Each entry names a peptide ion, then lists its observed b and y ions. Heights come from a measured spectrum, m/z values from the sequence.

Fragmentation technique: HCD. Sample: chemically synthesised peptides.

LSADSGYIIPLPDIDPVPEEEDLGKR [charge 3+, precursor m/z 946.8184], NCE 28
175.119	68	y1
201.123	120	b2
272.160	13	b3
303.214	6	y2
359.198	4	y6²⁺
360.235	29	y3
387.187	133	b4
423.719	8	y7²⁺
473.319	113	y4
474.219	69	b5
488.241	6	y8²⁺
531.241	52	b6
536.767	736	y9²⁺
586.301	12	y10²⁺
588.346	27	y5
634.828	225	y11²⁺
692.341	63	y12²⁺
694.304	252	b7
717.389	34	y6
748.883	38	y13²⁺
806.397	8	y14²⁺
807.388	268	b8
846.432	60	y7
854.923	614	y15²⁺
911.465	50	y16²⁺
920.472	201	b9
959.991	999	y17²⁺
975.474	20	y8
1016.534	418	y18²⁺
1017.525	228	b10
1072.527	526	y9
1073.076	111	y19²⁺
1130.609	54	b11
1154.607	42	y20²⁺
1171.595	19	y10
1183.118	56	y21²⁺
1226.634	44	y22²⁺
1268.648	349	y11
1284.147	26	y23²⁺
1319.666	25	y24²⁺
1342.689	10	b13
1363.182	14	y25²⁺
1383.675	97	y12
1455.773	6	b14
1496.759	23	y13
1570.800	17	b15
1611.786	9	y14
1708.839	57	y15
1766.921	6	b17
1918.976	24	y17

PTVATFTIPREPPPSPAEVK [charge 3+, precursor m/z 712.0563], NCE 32
147.113	554	y1
199.108	999	b2
246.181	426	y2
272.160	137	y5²⁺
298.176	374	b3
369.213	335	b4
375.224	64	y3
470.261	119	b5
543.314	383	y5
607.332	75	b11²⁺
652.354	366	y12²⁺
708.896	136	y13²⁺
727.398	108	y7
759.420	325	y14²⁺
796.428	65	b15²⁺
824.451	145	y8
832.954	381	y15²⁺
883.478	679	y16²⁺
918.996	926	y17²⁺
921.504	240	y9
968.531	818	y18²⁺
1019.054	494	y19²⁺
1303.700	227	y12

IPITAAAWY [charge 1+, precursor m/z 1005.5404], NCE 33
182.081	6	y1
211.144	999	b2
324.228	239	b3
368.160	199	y2
425.276	423	b4
439.198	19	y3
496.313	411	b5
510.235	8	y4
567.350	582	b6
638.387	328	b7
824.466	52	b8
892.456	16	y8

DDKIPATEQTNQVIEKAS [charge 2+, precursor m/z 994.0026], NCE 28
177.087	4	y2
231.061	8	b2
305.182	105	y3
359.156	408	b3
434.225	104	y4
472.240	999	b4
547.309	65	y5
569.293	22	b5
640.330	33	b6
646.377	24	y6
671.318	20	b12²⁺
720.852	34	b13²⁺
741.378	26	b7
758.386	129	y14²⁺
774.436	16	y7
777.394	15	b14²⁺
814.928	51	y15²⁺
841.915	15	b15²⁺
870.420	57	b8
878.976	64	y16²⁺
888.479	27	y8
905.963	17	b16²⁺
936.489	69	y17²⁺
941.481	163	b17²⁺
989.526	28	y9
998.479	12	b9
1099.527	11	b10
1117.585	26	y10
1213.570	9	b11
1246.627	28	y11
1341.628	13	b12
1347.675	23	y12
1418.712	13	y13
1440.697	12	b13
1515.765	157	y14
1553.781	6	b14

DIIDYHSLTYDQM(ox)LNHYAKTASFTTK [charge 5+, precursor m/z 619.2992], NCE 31
147.113	320	y1
229.118	999	b2
248.160	186	y2
342.202	31	b3
349.208	131	y3
378.200	36	y7²⁺
442.248	85	y8²⁺
477.766	33	y9²⁺
494.596	24	y13³⁺
496.277	104	y4
543.608	43	y14³⁺
559.298	175	y10²⁺
583.309	345	y5
586.294	156	y15³⁺
624.637	158	y16³⁺
627.828	156	y11²⁺
654.346	277	y6
678.991	122	y17³⁺
684.849	324	y12²⁺
741.391	401	y13²⁺
750.368	47	y19³⁺
755.393	381	y7
814.909	324	y14²⁺
825.065	85	y21³⁺
878.938	156	y15²⁺
879.420	167	y22³⁺
883.488	112	y8
936.451	235	y16²⁺
954.525	100	y9

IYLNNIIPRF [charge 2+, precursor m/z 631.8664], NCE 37
166.086	78	y1
277.155	715	b2
322.187	66	y2
390.239	54	b3
419.240	836	y3
532.324	628	y4
618.325	57	b5
645.408	350	y5
759.451	509	y6
873.494	953	y7
986.578	999	y8
1149.641	258	y9

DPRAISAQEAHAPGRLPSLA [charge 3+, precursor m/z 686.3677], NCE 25
203.139	32	y2
387.224	53	y4
420.222	20	b8²⁺
484.743	57	b9²⁺
509.793	198	y10²⁺
520.262	22	b10²⁺
545.312	199	y11²⁺
553.309	59	b5
588.791	301	b11²⁺
624.310	570	b12²⁺
752.897	23	y15²⁺
810.483	999	y8
835.940	43	b16²⁺
881.520	291	y9
968.480	44	b9
1018.579	77	y10
1039.517	71	b10

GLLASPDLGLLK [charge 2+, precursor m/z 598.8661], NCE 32
147.113	90	y1
171.113	421	b2
260.197	77	y2
284.197	668	b3
355.234	120	b4
373.281	40	y3
378.237	138	y7²⁺
421.753	144	y8²⁺
430.302	148	y4
442.266	54	b5
543.386	266	y5
654.346	65	b7
658.413	103	y6
755.466	825	y7
767.430	49	b8
842.498	942	y8
913.535	999	y9
1026.619	239	y10

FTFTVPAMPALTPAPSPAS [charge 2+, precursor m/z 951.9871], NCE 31
249.123	999	b2
274.140	587	y3
396.192	103	b3
458.225	413	y5
497.239	411	b4
596.308	155	b5
626.314	828	y7
727.362	339	y8
1008.536	598	y11
1139.577	78	y12
1307.666	946	y14